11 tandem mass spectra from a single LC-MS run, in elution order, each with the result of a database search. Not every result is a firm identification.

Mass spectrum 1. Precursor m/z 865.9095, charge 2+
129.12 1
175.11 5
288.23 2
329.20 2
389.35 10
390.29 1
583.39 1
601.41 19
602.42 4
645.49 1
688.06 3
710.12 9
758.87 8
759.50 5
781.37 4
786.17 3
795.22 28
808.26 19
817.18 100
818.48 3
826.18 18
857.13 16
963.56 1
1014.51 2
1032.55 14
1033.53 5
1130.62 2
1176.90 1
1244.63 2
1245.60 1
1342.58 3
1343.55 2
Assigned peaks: 175.11: y1 +R | 288.23: y2 +L | 389.35: y3 +T | 601.41: y5 +PD | 758.87: y12++ | 329.20: b3 +VDN | 963.56: b8 | 1130.62: b9 +S[+79.9663] | 1342.58: b11 +PD | 583.39: y5-H2O | 710.12: y12-H3PO4++ | 1032.55: b9-H3PO4 | 1244.63: b11-H3PO4 | 817.18: prec-H3PO4++ | 857.13: prec-H2O++ | 390.29: y3 isotope | 602.42: y5 isotope | 1033.53: b9-H3PO4 isotope | 1245.60: b11-H3PO4 isotope | 1343.55: b11 isotope
Best hit: VDNLTYRTS[+79.9663]PDTLR
Assignment confidence: good
Alternatives: none
Modified residues: phosphorylation on S9 | Molecular formula: C70H116N21O28P | Monoisotopic mass: 1729.8036 Da | Cleavages seen: 7 of 13 | Protein: Serine/arginine-rich splicing factor 2 (Srsf2, Q62093) | Location: 18-31

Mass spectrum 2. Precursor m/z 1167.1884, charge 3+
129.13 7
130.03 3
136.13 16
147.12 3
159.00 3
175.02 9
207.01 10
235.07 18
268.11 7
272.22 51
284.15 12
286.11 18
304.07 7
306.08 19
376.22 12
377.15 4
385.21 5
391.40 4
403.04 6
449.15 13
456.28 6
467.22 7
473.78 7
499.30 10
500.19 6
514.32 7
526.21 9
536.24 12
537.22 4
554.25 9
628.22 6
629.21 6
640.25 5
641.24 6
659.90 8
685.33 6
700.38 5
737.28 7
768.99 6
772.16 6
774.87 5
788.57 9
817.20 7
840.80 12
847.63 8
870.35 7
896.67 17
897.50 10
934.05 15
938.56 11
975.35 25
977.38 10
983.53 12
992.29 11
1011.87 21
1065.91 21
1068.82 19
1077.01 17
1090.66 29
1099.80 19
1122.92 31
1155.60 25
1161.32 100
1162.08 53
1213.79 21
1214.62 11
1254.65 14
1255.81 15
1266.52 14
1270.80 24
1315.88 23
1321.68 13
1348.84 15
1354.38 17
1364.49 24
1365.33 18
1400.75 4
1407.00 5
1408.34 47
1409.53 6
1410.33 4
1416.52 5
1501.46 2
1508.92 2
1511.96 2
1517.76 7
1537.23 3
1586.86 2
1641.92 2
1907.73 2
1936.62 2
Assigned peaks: 147.12: y1 +K | 284.15: y2 +H | 385.21: y3 +T | 456.28: y4 +A | 870.35: y14++ | 992.29: y16++ +DE | 1270.80: y21++ | 847.63: y21+++ | 1364.49: y23++ +ST | 1408.34: y24++ +S | 1011.87: y26+++ +SM | 304.07: b3 +DST | 467.22: b4 +Y | 554.25: b5 +S | 685.33: b6 +M | 772.16: b7 +S | 1407.00: b24++ | 129.13: y1-H2O | 983.53: y16-H2O++ | 1122.92: y29-H2O+++ | 286.11: b3-H2O | 449.15: b4-H2O | 536.24: b5-H2O | 175.02: a2 | 526.21: a5 | 1161.32: prec-H2O+++ | 136.13: Y immonium | 537.22: b5-H2O isotope
Best hit: DSTYSMSSTLTLTKDEYERHN[+0.9840]SYTCEATHK
Assignment confidence: tentative
Alternatives: DSTYSMSSTLTLTKDEYERHNSYTCEATHK as its M+1 isotope (speculative)
Either deamidation, or the instrument picked a heavier isotope.

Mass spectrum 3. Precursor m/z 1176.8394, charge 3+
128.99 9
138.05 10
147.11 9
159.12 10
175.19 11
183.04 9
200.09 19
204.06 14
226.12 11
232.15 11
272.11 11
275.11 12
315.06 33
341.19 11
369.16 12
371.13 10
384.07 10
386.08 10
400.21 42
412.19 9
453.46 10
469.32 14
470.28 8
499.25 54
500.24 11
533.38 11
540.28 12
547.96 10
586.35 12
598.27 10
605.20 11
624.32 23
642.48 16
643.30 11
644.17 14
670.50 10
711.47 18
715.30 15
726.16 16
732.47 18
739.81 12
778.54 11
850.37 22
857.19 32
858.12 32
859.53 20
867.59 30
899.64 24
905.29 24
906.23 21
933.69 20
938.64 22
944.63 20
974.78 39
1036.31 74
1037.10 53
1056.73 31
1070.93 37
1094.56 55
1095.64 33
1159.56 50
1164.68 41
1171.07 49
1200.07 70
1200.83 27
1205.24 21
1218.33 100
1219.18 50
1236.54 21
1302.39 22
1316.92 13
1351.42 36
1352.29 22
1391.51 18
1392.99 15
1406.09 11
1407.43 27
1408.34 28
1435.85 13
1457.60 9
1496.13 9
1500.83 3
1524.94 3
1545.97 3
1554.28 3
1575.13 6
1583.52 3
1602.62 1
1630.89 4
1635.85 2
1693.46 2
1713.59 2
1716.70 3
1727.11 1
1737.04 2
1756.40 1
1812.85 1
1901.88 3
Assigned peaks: 147.11: y1 +K | 400.21: y3 +PR | 624.32: y5 +SH | 850.37: y7 +PE | 1036.31: y9 +VS | 715.30: y19+++ | 1351.42: y23++ | 1407.43: y24++ +L | 1457.60: y25++ +V | 200.09: b2 +AQ | 315.06: b3 +D | 386.08: b4 +A | 1500.83: b14 | 1716.70: b16 +TD | 1218.33: b22++ | 1496.13: b28++ | 128.99: y1-H2O | 183.04: b2-NH3 | 369.16: b4-NH3 | 540.28: b6-H2O | 598.27: b7-NH3 | 1583.52: b15-H2O | 469.32: y8++ or b5-H2O | 159.12: W immonium
Best hit: AQDATAGVLWNEEDTDEDEDDDGVSPESHPRK as its M+1 isotope
Assignment confidence: good
Alternatives: none
Modified residues: none | Molecular formula: C144H215N41O63 | Monoisotopic mass: 3526.4880 Da | Cleavages seen: 16 of 31 | Protein: 28S rRNA (cytosine-C(5))-methyltransferase (Nop2, Q922K7) | Location: 155-186

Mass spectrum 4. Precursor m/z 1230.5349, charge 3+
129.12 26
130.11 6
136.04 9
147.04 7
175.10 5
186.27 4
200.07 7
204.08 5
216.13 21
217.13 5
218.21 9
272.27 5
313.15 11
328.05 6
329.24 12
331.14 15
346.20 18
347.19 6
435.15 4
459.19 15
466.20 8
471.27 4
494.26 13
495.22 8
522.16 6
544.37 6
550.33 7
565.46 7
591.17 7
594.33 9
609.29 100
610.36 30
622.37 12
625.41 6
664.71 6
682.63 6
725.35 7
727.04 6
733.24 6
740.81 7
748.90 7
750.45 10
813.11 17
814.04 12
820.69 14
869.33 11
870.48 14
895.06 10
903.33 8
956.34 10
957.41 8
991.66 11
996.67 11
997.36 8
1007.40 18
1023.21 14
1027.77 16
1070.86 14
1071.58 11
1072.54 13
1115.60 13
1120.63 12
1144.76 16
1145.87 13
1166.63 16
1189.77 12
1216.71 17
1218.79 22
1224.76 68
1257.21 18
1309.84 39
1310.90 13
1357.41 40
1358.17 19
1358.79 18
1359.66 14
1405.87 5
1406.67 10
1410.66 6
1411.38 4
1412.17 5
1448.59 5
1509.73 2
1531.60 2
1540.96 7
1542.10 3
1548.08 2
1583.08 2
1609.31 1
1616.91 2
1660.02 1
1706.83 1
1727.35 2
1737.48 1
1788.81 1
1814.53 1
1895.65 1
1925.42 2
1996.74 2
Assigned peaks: 147.04: y1 +K | 218.21: y2 +A | 346.20: y3 +Q | 459.19: y4 +I | 622.37: y5 +Y | 750.45: y6 +Q | 991.66: y8 +LQ | 1120.63: y9 +E | 682.63: y11++ +DK | 813.11: y13++ +NF | 870.48: y14++ +D | 1007.40: y17++ +GSE | 1070.86: y18++ +Q | 1216.71: y21++ +TCS | 1309.84: y23++ +GE | 1410.66: y25++ +SD | 1540.96: y27++ +PY | 1027.77: y27+++ | 216.13: b2 +SK | 331.14: b3 +D | 494.26: b4 +Y | 609.29: b5 +D | 869.33: b7 +PY | 435.15: b7++ | 956.34: b8 +S | 1023.21: b27+++ | 129.12: y1-H2O | 200.07: y2-H2O | 328.05: y3-H2O | 329.24: y3-NH3 | 313.15: b3-H2O | 591.17: b5-H2O | 1727.35: b30-H2O++ | 466.20: a4 | 136.04: Y immonium | 610.36: b5 isotope
Best hit: SKDYDPYSDGETCSQGSEDNFDKELQQYIQAK as its M+1 isotope
Assignment confidence: firm
Alternatives: none
Modified residues: none | Molecular formula: C156H230N40O62S | Monoisotopic mass: 3687.5795 Da | Cleavages seen: 21 of 31 | Protein: Zinc finger CCCH domain-containing protein 8 (Zc3h8, Q9JJ48) | Location: 78-109

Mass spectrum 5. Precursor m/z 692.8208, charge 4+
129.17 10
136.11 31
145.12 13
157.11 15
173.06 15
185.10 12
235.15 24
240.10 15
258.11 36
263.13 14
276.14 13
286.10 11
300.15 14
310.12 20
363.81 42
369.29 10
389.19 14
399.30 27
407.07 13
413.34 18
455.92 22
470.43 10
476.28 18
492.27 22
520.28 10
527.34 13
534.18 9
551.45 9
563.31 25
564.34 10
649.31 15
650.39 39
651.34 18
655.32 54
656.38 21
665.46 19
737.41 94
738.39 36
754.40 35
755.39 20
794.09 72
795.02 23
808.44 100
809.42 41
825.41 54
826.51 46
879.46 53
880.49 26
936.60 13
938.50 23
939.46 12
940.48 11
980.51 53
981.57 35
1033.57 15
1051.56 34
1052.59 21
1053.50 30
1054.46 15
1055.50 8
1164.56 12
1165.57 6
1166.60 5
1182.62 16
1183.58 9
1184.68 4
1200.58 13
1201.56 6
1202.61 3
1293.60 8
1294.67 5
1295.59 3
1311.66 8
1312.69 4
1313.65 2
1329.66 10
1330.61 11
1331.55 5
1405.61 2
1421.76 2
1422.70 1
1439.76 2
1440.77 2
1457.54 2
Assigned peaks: none made
Best hit: unassigned

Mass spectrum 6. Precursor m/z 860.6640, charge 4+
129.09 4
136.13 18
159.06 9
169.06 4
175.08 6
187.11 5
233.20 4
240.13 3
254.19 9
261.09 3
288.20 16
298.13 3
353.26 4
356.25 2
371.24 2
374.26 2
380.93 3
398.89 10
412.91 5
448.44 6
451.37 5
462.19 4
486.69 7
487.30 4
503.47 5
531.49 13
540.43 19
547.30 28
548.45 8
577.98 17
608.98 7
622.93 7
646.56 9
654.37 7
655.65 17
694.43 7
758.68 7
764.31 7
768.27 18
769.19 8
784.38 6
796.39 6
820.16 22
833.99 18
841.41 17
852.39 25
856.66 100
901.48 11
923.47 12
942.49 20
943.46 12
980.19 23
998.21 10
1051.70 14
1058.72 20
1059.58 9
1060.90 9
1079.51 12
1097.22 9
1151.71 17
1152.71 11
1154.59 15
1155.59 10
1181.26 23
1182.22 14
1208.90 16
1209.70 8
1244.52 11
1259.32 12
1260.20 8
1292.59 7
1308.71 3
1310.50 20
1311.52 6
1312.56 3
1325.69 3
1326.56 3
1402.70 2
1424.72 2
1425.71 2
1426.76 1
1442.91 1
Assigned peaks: 175.08: y1 +R | 288.20: y2 +L | 694.43: y5 +YNE | 841.41: y6 +F | 942.49: y7 +T | 1079.51: y8 +H | 540.43: y8++ | 608.98: y9++ +H | 1402.70: y10 +W | 1058.72: y16++ | 1151.71: y17++ +W | 768.27: y17+++ | 1208.90: y18++ +N | 1259.32: y19++ +T | 980.19: y23+++ | 1060.90: y25+++ +IE | 261.09: b2 +YP | 374.26: b3 +I | 923.47: b8 | 1181.26: b19++ | 1051.70: b25+++ | 356.25: b3-H2O | 233.20: a2 | 136.13: Y immonium | 159.06: W immonium
Best hit: YPIEHGIITNWDDME[-18.0106]KIWHHTFYNELR
Assignment confidence: tentative
Alternatives: YPIEHGIITNWD[-18.0106]DMEKIWHHTFYNELR (speculative); YPIEHGIITNWDD[-18.0106]MEKIWHHTFYNELR (speculative)
The fragments leave the site open.

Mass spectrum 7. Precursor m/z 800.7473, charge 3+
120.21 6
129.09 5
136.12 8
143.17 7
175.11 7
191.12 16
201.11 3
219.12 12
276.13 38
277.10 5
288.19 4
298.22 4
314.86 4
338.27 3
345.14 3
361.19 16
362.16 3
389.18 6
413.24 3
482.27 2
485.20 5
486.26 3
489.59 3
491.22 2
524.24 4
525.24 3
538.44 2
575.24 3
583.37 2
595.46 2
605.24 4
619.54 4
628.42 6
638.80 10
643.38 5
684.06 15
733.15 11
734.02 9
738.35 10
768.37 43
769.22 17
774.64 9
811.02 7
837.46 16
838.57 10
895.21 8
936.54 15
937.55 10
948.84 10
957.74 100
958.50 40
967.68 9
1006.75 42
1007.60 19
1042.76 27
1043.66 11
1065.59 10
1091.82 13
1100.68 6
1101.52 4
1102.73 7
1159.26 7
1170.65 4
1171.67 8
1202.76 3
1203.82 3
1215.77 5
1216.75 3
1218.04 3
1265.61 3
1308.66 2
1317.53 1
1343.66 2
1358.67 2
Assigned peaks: 175.11: y1 +R | 338.27: y2 +Y | 524.24: y3 +W | 738.35: y5 +TL | 837.46: y6 +V | 936.54: y7 +V | 1065.59: y8 +E | 1202.76: y9 +H | 1006.75: y15++ | 1091.82: y17++ +GI | 219.12: b2 +AF | 276.13: b3 +G | 389.18: b4 +I | 733.15: b12++ | 643.38: y10-H3PO4++ | 774.64: y12-H3PO4++ | 1042.76: y17-H3PO4++ | 201.11: b2-H2O | 1100.68: b10-H3PO4 | 619.54: b11-H3PO4++ | 684.06: b12-H3PO4++ | 191.12: a2 | 361.19: a4 | 957.74: y15-H3PO4++ or y14++ | 768.37: prec-H3PO4+++ | 120.21: F immonium | 136.12: Y immonium | 838.57: y6 isotope | 937.55: y7 isotope | 1101.52: b10-H3PO4 isotope | 1203.82: y9 isotope
Best hit: AFGIPIRVYT[+79.9663]HEVVTLWYR
Assignment confidence: good
Alternatives: none
Modified residues: phosphorylation on T10 | Molecular formula: C112H167N28O29P | Monoisotopic mass: 2399.2191 Da | Cleavages seen: 11 of 18

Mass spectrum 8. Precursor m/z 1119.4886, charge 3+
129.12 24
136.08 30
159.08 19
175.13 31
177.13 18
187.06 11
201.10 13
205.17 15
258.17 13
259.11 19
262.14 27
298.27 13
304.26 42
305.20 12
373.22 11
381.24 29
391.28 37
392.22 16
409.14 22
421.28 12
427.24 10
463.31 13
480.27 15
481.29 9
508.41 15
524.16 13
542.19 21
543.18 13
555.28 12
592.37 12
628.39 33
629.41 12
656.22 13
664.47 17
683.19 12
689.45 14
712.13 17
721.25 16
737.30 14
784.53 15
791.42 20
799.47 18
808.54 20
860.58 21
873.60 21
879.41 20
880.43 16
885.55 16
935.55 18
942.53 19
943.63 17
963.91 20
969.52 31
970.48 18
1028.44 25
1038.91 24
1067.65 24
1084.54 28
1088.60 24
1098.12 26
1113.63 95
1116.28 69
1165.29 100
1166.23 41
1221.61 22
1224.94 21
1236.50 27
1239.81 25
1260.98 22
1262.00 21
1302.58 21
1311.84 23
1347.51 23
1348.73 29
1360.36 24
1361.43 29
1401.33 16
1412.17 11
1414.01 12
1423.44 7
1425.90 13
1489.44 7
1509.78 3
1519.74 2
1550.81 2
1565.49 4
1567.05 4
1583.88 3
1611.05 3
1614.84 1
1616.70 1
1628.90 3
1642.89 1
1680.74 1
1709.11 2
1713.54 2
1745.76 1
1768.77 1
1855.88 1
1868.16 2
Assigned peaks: 175.13: y1 +R | 304.26: y2 +E | 391.28: y3 +S | 542.19: y4 +C[+47.9847] | 969.52: y8 | 1084.54: y9 +D | 592.37: y15+++ | 1038.91: y18++ +DAD | 1116.28: y19++ +R | 1165.29: y20++ +P | 205.17: b2 +GF | 262.14: b3 +G | 409.14: b4 +F | 508.41: b5 +V | 1028.44: b9 | 1768.77: b16 | 373.22: y3-H2O | 177.13: a2 | 381.24: a4 | 784.53: b7 or y6 | 1113.63: prec-H2O+++ | 136.08: Y immonium | 970.48: y8 isotope
Best hit: GFGFVEFEDPRDADDAVYELDGKELC[+47.9847]SER
Assignment confidence: good
Alternatives: none
Modified residues: trioxidation on C26 | Molecular formula: C144H210N36O55S | Monoisotopic mass: 3355.4463 Da | Cleavages seen: 15 of 28 | Protein: Serine/arginine-rich splicing factor 5 (Srsf5, O35326) | Location: 38-66

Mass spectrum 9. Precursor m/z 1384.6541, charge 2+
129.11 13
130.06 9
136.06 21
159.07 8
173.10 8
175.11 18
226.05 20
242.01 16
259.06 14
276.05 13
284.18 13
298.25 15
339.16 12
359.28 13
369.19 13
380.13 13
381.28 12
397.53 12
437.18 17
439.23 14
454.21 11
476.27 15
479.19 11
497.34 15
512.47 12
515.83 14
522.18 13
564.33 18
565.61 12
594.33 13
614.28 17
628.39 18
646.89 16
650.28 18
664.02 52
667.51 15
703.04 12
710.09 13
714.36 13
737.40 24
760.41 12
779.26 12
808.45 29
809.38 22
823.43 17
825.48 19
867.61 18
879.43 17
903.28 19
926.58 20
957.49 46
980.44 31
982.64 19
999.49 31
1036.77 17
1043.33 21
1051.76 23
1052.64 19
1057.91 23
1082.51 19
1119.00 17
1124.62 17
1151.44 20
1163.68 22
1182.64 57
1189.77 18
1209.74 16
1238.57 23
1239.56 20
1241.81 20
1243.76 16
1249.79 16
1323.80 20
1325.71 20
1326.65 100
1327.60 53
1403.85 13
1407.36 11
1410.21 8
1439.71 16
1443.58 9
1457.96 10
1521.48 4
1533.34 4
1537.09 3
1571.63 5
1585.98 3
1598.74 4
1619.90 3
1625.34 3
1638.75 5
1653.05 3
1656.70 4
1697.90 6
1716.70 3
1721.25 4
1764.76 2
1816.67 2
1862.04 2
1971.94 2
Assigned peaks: none made
Best hit: none found

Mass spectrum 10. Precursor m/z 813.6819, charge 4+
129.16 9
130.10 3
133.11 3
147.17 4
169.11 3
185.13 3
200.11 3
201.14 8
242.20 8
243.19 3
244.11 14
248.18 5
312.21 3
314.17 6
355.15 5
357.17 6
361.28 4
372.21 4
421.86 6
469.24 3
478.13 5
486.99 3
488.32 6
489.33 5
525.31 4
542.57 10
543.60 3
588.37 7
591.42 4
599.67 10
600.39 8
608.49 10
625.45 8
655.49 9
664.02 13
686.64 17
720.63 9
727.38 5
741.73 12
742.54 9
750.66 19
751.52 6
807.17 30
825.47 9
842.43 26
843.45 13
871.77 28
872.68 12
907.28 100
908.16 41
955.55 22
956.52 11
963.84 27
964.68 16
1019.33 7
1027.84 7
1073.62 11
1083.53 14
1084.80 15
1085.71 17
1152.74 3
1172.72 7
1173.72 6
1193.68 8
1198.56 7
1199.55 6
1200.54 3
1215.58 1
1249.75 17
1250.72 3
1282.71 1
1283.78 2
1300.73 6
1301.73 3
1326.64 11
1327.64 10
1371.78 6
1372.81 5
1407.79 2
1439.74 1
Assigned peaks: none made
Best hit: unknown

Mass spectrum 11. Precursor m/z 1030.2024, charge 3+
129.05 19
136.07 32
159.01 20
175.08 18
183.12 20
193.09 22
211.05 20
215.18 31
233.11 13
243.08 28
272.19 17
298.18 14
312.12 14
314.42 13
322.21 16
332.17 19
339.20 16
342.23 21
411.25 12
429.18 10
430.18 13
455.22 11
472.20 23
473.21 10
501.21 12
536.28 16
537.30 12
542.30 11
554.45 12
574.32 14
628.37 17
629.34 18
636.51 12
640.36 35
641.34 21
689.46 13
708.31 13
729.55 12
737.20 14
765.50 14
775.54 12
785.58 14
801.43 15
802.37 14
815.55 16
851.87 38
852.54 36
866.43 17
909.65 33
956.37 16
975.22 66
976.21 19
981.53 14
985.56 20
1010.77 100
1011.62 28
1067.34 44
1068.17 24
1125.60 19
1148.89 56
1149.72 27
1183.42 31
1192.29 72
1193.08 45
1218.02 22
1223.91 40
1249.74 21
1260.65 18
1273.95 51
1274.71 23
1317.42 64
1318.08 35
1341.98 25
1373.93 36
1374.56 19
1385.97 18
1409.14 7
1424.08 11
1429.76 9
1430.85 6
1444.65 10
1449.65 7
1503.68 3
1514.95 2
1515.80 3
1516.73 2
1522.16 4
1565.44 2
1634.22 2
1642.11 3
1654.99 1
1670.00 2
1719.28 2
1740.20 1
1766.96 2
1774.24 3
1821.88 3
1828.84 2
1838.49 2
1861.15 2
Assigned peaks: 175.08: y1 +R | 322.21: y2 +F | 737.20: y13++ | 801.43: y14++ +E | 851.87: y15++ +T | 909.65: y16++ +D | 975.22: y17++ +M | 1010.77: y18++ +A | 1067.34: y19++ +I | 1148.89: y20++ +Y | 1192.29: y21++ +S | 1273.95: y22++ +Y | 1317.42: y23++ +S | 1373.93: y24++ +L | 243.08: b2 +EI | 342.23: b3 +V | 455.22: b4 +L | 542.30: b5 +S | 215.18: a2 | 136.07: Y immonium
Best hit: EIVLSYSYIAMDTEFPGVVVRPIGEFR as its M+1 isotope
Assignment confidence: firm
Alternatives: none
Modified residues: none | Molecular formula: C143H219N33O41S | Monoisotopic mass: 3086.5787 Da | Cleavages seen: 15 of 26 | Protein: CCR4-NOT transcription complex subunit 8 (Cnot8, Q9D8X5) | Location: 29-55

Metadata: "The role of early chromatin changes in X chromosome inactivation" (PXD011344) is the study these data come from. The material is from Mus musculus. Conditions of this sample: strain: TX1072 female embryonic stem cell line or derived clone; material: embryonic stem cell nuclear extract; extract: anti-FLAG immunoprecipitation, on-bead digest. Proteolysis: trypsin. The instrument in this experiment was Orbitrap Fusion; ions were fragmented by HCD. Low-resolution MS/MS; allow 0.5 m/z on fragment masses.